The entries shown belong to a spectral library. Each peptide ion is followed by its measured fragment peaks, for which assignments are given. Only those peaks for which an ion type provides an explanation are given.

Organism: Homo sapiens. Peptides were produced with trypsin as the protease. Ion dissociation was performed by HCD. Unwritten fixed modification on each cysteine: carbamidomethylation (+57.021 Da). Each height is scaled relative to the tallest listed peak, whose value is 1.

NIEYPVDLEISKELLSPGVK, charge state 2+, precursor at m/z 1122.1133
BEGIN PEAKS
102.055 0.02 (E immonium)
147.113 0.02 (y1)
200.139 0.39 (a2)
211.108 0.02 (b2-NH3)
228.134 0.79 (b2)
243.134 0.02 (int(IE))
293.113 0.02 (int(EY))
312.156 0.03 (int(PVD))
340.151 0.06 (b3-NH3)
357.177 1.00 (b3)
400.256 0.45 (y4)
425.241 0.03 (int(PVDL))
475.220 0.06 (int(YPVD))
487.288 0.22 (y5)
492.247 0.02 (a4)
520.241 0.29 (b4)
554.284 0.03 (int(PVDLE))
600.375 0.05 (y6)
617.294 0.02 (b5)
667.367 0.03 (int(PVDLEI))
713.458 0.03 (y7)
764.435 0.02 (y14²⁺)
842.498 0.06 (y8)
853.988 0.02 (y16-NH3²⁺)
862.496 0.59 (y16²⁺)
944.029 0.43 (y17²⁺)
970.594 0.06 (y9)
1008.549 0.26 (y18²⁺)
1040.053 0.02 (b19-H2O²⁺)
1057.624 0.14 (y10)
1073.516 0.03 (b9)
1113.105 0.09 (p-H2O²⁺)
1113.602 0.19 (p-NH3²⁺)
1170.705 0.10 (y11)
1186.589 0.03 (b10)
1299.748 0.11 (y12)
1412.831 0.14 (y13)
1527.864 0.10 (y14)
1626.930 0.05 (y15)
1723.984 0.61 (y16)
1825.960 0.03 (b16-H2O)
1843.968 0.02 (b16)
1887.058 0.10 (y17)
2016.078 0.02 (y18)
END PEAKS
Certainty: 99%

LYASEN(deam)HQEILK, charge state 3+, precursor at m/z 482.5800
BEGIN PEAKS
101.071 0.03 (Q immonium)
102.055 0.16 (E immonium)
110.072 0.18 (H immonium)
129.102 0.28 (y1-H2O)
130.086 0.21 (y1-NH3)
131.081 0.07 (int(AS-CO))
136.076 1.00 (Y immonium)
147.113 0.33 (y1)
159.076 0.06 (int(AS))
187.143 0.07 (y3²⁺)
207.113 0.09 (int(YA-CO))
235.106 0.05 (int(YA))
249.159 0.50 (a2)
260.197 0.17 (y2)
277.155 0.09 (b2)
497.255 0.05 (y8-H2O²⁺)
506.255 0.07 (y8²⁺)
549.775 0.20 (y9²⁺)
576.288 0.12 (y10-H2O²⁺)
585.291 0.63 (y10²⁺)
657.821 0.05 (y11-H2O²⁺)
666.824 0.23 (y11²⁺)
767.436 0.07 (y6)
944.406 0.03 (b8)
1011.502 0.06 (y8)
1098.534 0.06 (y9)
END PEAKS
Certainty: 95%

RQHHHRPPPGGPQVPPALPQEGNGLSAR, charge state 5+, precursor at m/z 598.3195
BEGIN PEAKS
110.072 0.06 (H immonium)
169.097 0.07 (int(PA))
175.119 0.07 (y1)
195.113 0.06 (int(PP))
198.124 0.04 (int(PQ-CO))
226.119 0.23 (int(PQ))
266.150 0.35 (int(PPA))
333.188 0.13 (y3)
355.161 0.10 (int(PQE))
379.234 0.23 (int(PPAL))
426.727 0.08 (b6²⁺)
446.272 0.04 (y4)
457.227 0.06 (y9-H2O²⁺)
494.924 0.31 (b13³⁺)
503.293 0.16 (y5)
506.245 0.12 (y10-NH3²⁺)
514.760 0.44 (y10²⁺)
527.946 0.19 (b14³⁺)
600.816 0.05 (b10²⁺)
604.344 0.05 (int(PPALPQ))
617.336 0.09 (y6)
629.326 0.30 (b11²⁺)
674.358 0.33 (y7)
686.368 0.06 (b19³⁺)
703.873 0.19 (y14²⁺)
741.882 0.75 (b13²⁺)
782.903 0.08 (b14-NH3²⁺)
786.375 0.05 (y8-NH3)
791.416 1.00 (b14²⁺)
803.401 0.37 (y8)
914.431 0.08 (y9-NH3)
923.988 0.28 (b17²⁺)
931.460 0.11 (y9)
980.529 0.06 (b18²⁺)
1011.485 0.04 (y10-NH3)
1028.511 0.39 (y10)
END PEAKS
Certainty: 99%

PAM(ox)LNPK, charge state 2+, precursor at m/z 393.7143
BEGIN PEAKS
129.103 0.86 (y1-H2O)
130.087 0.35 (y1-NH3)
141.103 0.66 (a2)
147.113 0.42 (y1)
169.098 0.58 (b2)
226.156 0.36 (y2-H2O)
244.167 0.78 (y2)
316.134 0.24 (b3)
341.183 0.25 (y3-NH3)
358.210 0.11 (y3)
361.715 0.15 (p-CH4SO²⁺)
375.174 0.08 (int(M(ox)LN))
471.295 0.16 (y4)
554.332 0.70 (y5-CH4SO)
618.331 0.29 (y5)
625.369 1.00 (y6-CH4SO)
689.375 0.64 (y6)
END PEAKS
Certainty: 99%